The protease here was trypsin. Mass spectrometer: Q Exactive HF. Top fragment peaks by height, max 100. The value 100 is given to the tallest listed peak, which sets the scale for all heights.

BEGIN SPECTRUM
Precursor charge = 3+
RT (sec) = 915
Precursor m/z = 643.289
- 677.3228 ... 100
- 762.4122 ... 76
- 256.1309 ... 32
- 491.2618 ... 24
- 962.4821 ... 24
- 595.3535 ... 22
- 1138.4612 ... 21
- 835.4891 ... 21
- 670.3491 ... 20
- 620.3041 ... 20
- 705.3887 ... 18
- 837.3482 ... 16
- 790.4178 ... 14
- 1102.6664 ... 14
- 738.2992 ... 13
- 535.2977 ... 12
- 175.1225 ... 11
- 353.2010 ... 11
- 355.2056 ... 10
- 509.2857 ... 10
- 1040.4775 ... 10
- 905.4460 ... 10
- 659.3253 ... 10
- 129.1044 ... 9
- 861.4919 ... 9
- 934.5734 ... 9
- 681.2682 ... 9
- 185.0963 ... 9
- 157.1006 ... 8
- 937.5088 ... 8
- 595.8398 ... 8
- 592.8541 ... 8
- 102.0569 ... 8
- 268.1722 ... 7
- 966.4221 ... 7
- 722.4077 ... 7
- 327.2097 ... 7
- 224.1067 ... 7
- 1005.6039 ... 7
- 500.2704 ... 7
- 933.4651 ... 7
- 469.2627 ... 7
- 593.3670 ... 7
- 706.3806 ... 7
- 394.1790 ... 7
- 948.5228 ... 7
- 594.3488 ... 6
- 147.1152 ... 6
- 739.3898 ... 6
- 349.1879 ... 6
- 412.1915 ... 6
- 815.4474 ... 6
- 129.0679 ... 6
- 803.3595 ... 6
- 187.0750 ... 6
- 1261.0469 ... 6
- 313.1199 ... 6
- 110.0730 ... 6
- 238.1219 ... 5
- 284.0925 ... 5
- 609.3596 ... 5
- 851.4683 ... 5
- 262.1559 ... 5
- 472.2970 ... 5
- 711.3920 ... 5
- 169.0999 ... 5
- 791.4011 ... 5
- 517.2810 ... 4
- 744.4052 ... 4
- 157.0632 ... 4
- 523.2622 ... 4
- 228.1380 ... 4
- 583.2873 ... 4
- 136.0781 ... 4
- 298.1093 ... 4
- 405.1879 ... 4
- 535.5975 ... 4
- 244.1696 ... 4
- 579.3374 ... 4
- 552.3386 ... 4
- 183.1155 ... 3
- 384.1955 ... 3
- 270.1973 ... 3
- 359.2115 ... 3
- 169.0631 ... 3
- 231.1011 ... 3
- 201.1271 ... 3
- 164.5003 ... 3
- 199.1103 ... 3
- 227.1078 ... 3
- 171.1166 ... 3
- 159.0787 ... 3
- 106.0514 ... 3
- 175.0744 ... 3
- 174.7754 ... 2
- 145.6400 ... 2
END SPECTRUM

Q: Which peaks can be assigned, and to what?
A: y6 677.3228 | y4 491.2618 | y9 962.4821 | b10 1138.4612 | y5 620.3041 | b7 837.3482 | y7 790.4178 | b6 738.2992 | y1 175.1225 | b10-H3PO4 1040.4775 | y8 905.4460 | y6-H2O 659.3253 | b5 681.2682 | imm E 102.0569 | b8 966.4221 | b7-H3PO4 739.3898 | y2 262.1559 | b5-H3PO4 583.2873 | b2 270.1973

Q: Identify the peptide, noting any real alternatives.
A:
  LRS(+79.97)EDGVEGDLGETQSR, probability 0.99

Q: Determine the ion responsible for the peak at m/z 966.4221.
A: The ion at m/z 966.4221 is b8, corresponding to the first 8 residues (LRSEDGVE), charge 1+.

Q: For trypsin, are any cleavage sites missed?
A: Yes, 1: after R2.